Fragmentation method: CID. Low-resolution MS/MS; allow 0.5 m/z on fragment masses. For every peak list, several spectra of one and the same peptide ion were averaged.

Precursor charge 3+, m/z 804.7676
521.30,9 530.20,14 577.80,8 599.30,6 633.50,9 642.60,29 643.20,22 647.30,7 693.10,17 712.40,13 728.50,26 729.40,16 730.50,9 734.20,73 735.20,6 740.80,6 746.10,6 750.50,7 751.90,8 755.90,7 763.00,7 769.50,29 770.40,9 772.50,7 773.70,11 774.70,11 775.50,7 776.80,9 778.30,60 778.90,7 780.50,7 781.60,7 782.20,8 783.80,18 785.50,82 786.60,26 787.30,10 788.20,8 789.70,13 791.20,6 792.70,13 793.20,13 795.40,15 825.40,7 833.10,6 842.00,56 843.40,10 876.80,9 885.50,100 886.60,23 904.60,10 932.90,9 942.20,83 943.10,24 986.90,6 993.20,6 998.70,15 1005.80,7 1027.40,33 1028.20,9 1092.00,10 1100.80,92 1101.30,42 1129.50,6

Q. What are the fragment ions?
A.
885.50: y16 2+
1100.80: y20 2+
942.20: y17 2+
785.50: y14 2+
734.20: y20 3+
842.00: y15 2+
1027.40: y19 2+
642.60: y11 2+
728.50: y13 2+
783.80: b15 2+
693.10: y12 2+
998.70: y18 2+
530.20: b5
712.40: b7-H2O
904.60: y8
843.40: b8
521.30: y9 2+
577.80: y10 2+
647.30: y5
1129.50: b11

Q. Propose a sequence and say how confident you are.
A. VIFGLLSLNATEIHGSLSQEQR [98%]

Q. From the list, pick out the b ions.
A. b5, b8, b11 and b15.